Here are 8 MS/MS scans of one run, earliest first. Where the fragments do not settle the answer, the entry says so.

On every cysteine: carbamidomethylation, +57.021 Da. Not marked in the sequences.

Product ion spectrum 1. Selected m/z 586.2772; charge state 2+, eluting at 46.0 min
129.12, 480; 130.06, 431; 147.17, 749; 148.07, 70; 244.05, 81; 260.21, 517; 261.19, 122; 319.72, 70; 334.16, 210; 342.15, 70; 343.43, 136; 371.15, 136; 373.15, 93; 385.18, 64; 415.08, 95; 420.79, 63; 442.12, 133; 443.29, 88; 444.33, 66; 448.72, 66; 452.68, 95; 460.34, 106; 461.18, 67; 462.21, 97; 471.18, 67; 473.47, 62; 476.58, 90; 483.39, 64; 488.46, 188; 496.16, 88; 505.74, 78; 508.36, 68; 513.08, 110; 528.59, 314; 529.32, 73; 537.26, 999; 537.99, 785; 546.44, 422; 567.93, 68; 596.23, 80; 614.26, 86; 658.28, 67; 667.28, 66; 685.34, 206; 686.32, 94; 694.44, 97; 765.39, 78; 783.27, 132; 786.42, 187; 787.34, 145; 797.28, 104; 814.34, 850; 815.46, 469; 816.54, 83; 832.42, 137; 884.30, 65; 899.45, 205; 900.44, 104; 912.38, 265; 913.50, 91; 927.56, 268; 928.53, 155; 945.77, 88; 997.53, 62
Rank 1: RSES[+79.9663]ATAEIK
Chance of being right: 95%
Competing matches: n/a
Source protein: Phosphatidylinositol 4-phosphate 5-kinase MSS4 (MSS4, P38994) | Organism: Saccharomyces cerevisiae
Matched peaks:
- 129.12: a1
- 147.17: y1
- 244.05: b2
- 260.21: y2
- 343.43: b7-H3PO4 2+
- 373.15: b3
- 460.34: y4
- 508.36: y9 2+
- 537.26: precursor-H3PO4 2+
- 614.26: b6-H3PO4
- 685.34: b7-H3PO4
- 686.32: b7-H3PO4 iso1
- 765.39: b7-H2O
- 783.27: b7
- 814.34: b8-H3PO4
- 815.46: b8-H3PO4 iso1
- 884.30: a8
- 912.38: b8
- 913.50: b8 iso1
- 927.56: b9-H3PO4

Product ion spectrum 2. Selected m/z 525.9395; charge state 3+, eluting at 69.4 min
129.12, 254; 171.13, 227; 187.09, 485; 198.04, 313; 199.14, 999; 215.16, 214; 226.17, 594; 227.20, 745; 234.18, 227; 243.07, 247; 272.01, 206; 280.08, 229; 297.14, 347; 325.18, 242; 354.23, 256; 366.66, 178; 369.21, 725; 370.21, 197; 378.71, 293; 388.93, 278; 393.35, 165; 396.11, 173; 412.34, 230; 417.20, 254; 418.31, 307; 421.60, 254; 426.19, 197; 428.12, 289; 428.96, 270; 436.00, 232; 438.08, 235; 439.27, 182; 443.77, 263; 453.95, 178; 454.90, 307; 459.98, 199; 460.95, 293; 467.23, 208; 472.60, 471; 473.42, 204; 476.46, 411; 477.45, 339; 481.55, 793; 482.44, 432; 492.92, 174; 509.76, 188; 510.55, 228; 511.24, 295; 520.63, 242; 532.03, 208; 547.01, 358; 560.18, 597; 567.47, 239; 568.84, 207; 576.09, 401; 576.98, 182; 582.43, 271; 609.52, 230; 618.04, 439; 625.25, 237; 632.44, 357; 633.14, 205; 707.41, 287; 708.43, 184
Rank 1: QNVATSTS[+79.9663]PKLPPR
Chance of being right: 90%
Competing matches: n/a
Source protein: GTPase-activating protein GYP5 (GYP5, Q12344) | Organism: Saccharomyces cerevisiae
Matched peaks:
- 215.16: a2
- 243.07: b2
- 272.01: y2
- 325.18: b3-NH3
- 369.21: y3
- 370.21: y3 iso1
- 532.03: y9 2+
- 582.43: y10 2+
- 618.04: y11 2+
- 707.41: y6

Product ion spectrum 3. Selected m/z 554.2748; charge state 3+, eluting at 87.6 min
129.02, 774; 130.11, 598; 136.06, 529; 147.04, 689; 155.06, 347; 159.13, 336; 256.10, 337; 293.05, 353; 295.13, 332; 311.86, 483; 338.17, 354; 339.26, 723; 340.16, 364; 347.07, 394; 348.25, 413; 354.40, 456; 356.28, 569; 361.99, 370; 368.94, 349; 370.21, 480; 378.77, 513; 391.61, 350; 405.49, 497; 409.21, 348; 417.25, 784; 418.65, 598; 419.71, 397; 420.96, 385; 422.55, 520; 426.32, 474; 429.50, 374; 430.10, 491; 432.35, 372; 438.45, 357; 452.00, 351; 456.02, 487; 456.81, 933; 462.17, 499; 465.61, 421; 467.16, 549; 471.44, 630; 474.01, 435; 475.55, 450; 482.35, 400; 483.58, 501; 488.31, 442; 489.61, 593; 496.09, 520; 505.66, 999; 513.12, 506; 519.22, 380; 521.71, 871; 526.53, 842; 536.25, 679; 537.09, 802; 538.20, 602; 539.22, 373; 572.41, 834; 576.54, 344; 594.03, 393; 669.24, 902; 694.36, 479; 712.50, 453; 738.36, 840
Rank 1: ASELSHSLPS[+79.9663]PSQIK
Chance of being right: 85%
Competing matches: ASELS[+79.9663]HSLPSPSQIK [5%]
The fragments leave the site open.
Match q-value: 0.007 | Source protein: Transcription initiation factor TFIID subunit 4 (TAF4, P50105) | Organism: Saccharomyces cerevisiae
Matched peaks, taking the likeliest candidate:
- 147.04: y1
- 159.13: b2
- 418.65: y7 2+
- 475.55: y8 2+ or y4
- 488.31: b5
- 521.71: precursor-H3PO4 3+
- 572.41: y5
- 594.03: b11 2+

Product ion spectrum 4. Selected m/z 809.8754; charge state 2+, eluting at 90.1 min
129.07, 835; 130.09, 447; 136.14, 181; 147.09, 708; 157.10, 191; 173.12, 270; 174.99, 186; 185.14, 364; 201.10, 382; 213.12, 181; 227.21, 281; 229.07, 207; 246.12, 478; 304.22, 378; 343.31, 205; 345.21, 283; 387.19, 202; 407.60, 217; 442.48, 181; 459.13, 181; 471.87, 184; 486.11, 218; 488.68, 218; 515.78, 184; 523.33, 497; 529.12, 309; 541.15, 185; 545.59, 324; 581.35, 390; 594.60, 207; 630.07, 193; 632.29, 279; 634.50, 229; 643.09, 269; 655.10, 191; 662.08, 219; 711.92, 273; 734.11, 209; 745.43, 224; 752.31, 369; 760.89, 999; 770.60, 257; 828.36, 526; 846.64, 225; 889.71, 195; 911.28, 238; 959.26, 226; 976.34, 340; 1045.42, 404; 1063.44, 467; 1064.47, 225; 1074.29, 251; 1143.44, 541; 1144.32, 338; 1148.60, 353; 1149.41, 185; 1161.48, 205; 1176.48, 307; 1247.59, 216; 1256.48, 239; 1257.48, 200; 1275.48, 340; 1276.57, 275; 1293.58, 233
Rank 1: RFT[+79.9663]NNDMDSIVVK
Chance of being right: 99%
Competing matches: n/a
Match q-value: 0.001 | Source protein: Vacuolar amino acid transporter 1 (AVT1, P47082) | Organism: Saccharomyces cerevisiae
Matched peaks:
- 129.07: a1 or y1-H2O
- 147.09: y1
- 229.07: y2-NH3
- 246.12: y2
- 304.22: b2
- 345.21: y3
- 387.19: b3-H3PO4
- 488.68: b8-H3PO4 2+
- 545.59: y5
- 581.35: b9 2+ or b4-H2O
- 760.89: precursor-H3PO4 2+
- 828.36: b6
- 959.26: b7
- 976.34: b8-H3PO4
- 1063.44: b9-H3PO4
- 1064.47: b9-H3PO4 iso1
- 1074.29: b8
- 1143.44: b9-H2O
- 1144.32: b9-H2O iso1
- 1161.48: b9
- 1176.48: b10-H3PO4
- 1256.48: b10-H2O
- 1275.48: b11-H3PO4
- 1276.57: b11-H3PO4 iso1

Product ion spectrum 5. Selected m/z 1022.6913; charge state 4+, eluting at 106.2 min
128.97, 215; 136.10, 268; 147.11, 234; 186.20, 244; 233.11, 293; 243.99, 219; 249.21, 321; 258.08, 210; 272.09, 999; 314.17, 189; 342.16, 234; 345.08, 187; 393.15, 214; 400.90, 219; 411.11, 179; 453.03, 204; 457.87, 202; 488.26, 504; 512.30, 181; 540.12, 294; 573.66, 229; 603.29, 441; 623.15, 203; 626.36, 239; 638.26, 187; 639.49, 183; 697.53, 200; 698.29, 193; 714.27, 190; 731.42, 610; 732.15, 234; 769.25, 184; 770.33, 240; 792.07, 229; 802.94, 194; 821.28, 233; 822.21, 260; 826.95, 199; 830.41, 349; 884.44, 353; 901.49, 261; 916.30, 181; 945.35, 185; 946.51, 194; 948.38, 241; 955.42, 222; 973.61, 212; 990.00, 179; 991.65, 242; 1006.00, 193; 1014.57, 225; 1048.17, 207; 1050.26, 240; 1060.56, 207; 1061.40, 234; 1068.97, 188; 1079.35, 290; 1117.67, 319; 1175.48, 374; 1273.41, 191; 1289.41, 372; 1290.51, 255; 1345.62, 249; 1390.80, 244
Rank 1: IYGKPVQEEDADIDNLPS[+79.9663]DEEPYTNDDDVQDSEPR
Chance of being right: 45%
Competing matches: IY[+79.9663]GKPVQEEDADIDNLPSDEEPYTNDDDVQDSEPR [25%]; IYGKPVQEEDADIDNLPSDEEPY[+79.9663]TNDDDVQDSEPR [15%]
The fragments leave the site open.
Source protein: Ribosome biogenesis protein BMS1 (BMS1, Q08965) | Organism: Saccharomyces cerevisiae
Matched peaks, taking the likeliest candidate:
- 136.10: immonium Y
- 249.21: a2
- 272.09: y2
- 488.26: y4
- 603.29: y5
- 714.27: y6-NH3
- 731.42: y6
- 830.41: y7
- 945.35: y8
- 1060.56: y9
- 1175.48: y10
- 1289.41: y11
- 1290.51: y11 iso1
- 1345.62: b12

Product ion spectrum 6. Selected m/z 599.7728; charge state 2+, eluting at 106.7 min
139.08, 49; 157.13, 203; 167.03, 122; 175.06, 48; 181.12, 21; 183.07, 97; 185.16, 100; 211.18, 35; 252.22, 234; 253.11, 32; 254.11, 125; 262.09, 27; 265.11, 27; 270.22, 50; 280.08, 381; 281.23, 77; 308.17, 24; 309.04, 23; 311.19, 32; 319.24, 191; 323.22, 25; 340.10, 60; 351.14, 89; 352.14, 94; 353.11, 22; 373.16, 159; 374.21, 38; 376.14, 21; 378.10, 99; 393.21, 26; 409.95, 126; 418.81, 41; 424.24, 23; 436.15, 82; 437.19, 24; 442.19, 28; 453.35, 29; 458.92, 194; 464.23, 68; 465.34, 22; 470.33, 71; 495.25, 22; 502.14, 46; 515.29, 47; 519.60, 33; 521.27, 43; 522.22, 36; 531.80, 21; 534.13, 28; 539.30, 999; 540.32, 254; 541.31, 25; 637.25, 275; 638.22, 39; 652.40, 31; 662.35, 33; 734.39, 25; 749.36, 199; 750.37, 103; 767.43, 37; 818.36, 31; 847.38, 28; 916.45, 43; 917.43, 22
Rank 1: ALS[+79.9663]PIPS[+79.9663]PTR
Chance of being right: 90%
Competing matches: ALS[+79.9663]PIPSPT[+79.9663]R [10%]
The fragments leave the site open.
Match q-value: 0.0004 | Source protein: BEM1-interacting protein 2 (BOI2, P39969) | Organism: Saccharomyces cerevisiae
Matched peaks, taking the likeliest candidate:
- 157.13: a2 or y1-H2O
- 167.03: b2-H2O
- 175.06: y1
- 185.16: b2
- 254.11: b3-H3PO4
- 319.24: y5 2+
- 351.14: b4-H3PO4
- 352.14: b3
- 353.11: b3 iso1
- 373.16: y3
- 374.21: y3 iso1
- 424.24: y7 2+
- 442.19: y4-H3PO4
- 458.92: y8-H3PO4 2+
- 464.23: b5-H3PO4
- 465.34: b5-H3PO4 iso1
- 515.29: y9-H3PO4 2+
- 539.30: y5-H3PO4
- 637.25: y5
- 638.22: y5 iso1
- 652.40: y6-H3PO4
- 749.36: y7-H3PO4
- 750.37: y6
- 847.38: y7
- 916.45: y8-H3PO4
- 917.43: y8-H3PO4 iso1

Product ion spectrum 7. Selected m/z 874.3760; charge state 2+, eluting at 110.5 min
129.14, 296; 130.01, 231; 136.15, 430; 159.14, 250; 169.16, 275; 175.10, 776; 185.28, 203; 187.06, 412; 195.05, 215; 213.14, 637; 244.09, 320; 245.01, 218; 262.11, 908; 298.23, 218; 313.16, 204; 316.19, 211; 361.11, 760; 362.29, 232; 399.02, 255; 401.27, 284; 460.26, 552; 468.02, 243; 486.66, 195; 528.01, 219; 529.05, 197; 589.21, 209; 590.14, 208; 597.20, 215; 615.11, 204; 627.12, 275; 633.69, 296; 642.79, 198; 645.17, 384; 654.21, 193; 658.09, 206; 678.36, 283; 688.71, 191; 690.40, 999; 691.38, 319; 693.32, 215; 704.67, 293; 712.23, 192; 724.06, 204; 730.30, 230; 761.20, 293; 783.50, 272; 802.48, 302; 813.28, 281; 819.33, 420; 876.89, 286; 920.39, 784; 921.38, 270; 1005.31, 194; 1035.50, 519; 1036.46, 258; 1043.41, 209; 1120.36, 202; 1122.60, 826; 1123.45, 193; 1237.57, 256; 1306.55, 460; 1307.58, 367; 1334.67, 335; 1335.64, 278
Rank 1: [+42.0106]-STLS[+79.9663]DSDTETEVVSR
Chance of being right: 45%
Competing matches: [+42.0106]-ST[+79.9663]LSDSDTETEVVSR [30%]; [+42.0106]-S[+79.9663]TLSDSDTETEVVSR [20%]
The fragments leave the site open.
Source protein: Retrograde regulation protein 2 (RTG2, P32608) | Organism: Saccharomyces cerevisiae
Matched peaks, taking the likeliest candidate:
- 130.01: b1
- 175.10: y1
- 213.14: b2-H2O
- 244.09: y2-H2O
- 262.11: y2
- 316.19: a3
- 361.11: y3
- 362.29: y3 iso1
- 460.26: y4
- 589.21: y5
- 615.11: b6-H3PO4
- 690.40: y6
- 691.38: y6 iso1
- 730.30: b7-H3PO4
- 819.33: y7
- 920.39: y8
- 921.38: y8 iso1
- 1035.50: y9
- 1036.46: y9 iso1
- 1122.60: y10
- 1123.45: y10 iso1
- 1237.57: y11
- 1306.55: y12-H3PO4
- 1307.58: y12-H3PO4 iso1

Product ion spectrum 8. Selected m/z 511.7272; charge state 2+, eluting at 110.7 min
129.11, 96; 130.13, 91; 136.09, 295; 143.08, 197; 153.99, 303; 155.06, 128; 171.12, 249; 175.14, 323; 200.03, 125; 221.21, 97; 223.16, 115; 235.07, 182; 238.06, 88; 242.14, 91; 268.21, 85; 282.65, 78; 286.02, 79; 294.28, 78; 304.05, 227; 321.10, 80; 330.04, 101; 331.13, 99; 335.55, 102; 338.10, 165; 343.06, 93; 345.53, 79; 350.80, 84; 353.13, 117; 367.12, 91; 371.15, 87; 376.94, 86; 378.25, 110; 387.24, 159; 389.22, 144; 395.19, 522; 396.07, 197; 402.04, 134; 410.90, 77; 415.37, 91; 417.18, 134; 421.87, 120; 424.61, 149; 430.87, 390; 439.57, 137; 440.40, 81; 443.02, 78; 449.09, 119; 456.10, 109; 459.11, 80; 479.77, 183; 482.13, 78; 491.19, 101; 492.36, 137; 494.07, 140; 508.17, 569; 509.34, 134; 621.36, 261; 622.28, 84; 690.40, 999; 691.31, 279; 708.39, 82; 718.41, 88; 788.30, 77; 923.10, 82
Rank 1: SM[+15.9949]S[+79.9663]LLGYR
Chance of being right: 95%
Competing matches: n/a
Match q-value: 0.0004
Matched peaks:
- 136.09: immonium Y
- 175.14: y1
- 235.07: b2
- 304.05: b3-H3PO4
- 321.10: y2-NH3
- 338.10: y2
- 395.19: y3
- 396.07: y3 iso1
- 402.04: b3
- 417.18: b4-H3PO4
- 459.11: y7-H2O 2+
- 508.17: y4
- 509.34: y4 iso1
- 621.36: y5
- 622.28: y5 iso1
- 690.40: y6-H3PO4
- 691.31: y6-H3PO4 iso1
- 788.30: y6

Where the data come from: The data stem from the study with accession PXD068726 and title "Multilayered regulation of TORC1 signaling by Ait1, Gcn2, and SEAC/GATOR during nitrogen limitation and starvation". Species: Saccharomyces cerevisiae. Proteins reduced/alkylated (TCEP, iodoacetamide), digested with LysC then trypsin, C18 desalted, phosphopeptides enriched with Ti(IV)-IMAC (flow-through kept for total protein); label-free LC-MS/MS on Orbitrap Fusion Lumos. Enzyme used for proteolysis: trypsin. Spectra from Orbitrap Fusion Lumos. Fragment tolerance: 0.5 m/z.